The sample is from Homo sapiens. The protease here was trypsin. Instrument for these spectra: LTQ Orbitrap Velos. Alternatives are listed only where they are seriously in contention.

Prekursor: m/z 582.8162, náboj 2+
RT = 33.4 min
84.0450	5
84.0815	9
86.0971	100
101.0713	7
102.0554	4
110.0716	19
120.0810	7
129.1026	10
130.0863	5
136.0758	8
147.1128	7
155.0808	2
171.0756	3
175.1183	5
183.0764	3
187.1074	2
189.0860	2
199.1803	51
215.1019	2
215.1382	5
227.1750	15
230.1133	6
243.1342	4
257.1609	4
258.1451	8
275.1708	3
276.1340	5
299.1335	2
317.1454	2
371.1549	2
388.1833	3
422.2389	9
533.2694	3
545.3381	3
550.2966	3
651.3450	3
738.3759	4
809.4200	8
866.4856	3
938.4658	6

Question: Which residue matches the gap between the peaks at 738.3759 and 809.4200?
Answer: Observed 71.0441, residue mass 71.0371, matched to alanine (A).

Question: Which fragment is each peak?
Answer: 147.1128: y1, 275.1708: y2, 422.2389: y3, 550.2966: y4, 651.3450: y5, 738.3759: y6, 809.4200: y7, 227.1750: b2, 129.1026: y1-H2O, 130.0863: y1-NH3, 257.1609: y2-H2O, 258.1451: y2-NH3, 533.2694: y4-NH3, 199.1803: a2, 171.0756: internal-ST-H2O, 189.0860: internal-ST, 215.1382: internal-LE-CO, 230.1133: internal-TQ, 243.1342: internal-LE, 276.1340: internal-QF, 299.1335: internal-STQ-H2O, 317.1454: internal-STQ, 388.1833: internal-ASTQ, 84.0450: imm. E-H2O, 84.0815: imm. K-NH3, 86.0971: imm. L/I, 101.0713: imm. Q, 102.0554: imm. E, 120.0810: imm. F

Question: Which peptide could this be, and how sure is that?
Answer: LLEASTQFQK (high, 99%)

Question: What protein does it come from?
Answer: Solute carrier family 12 member 2 (SLC12A2, P55011), residues 1008 to 1017.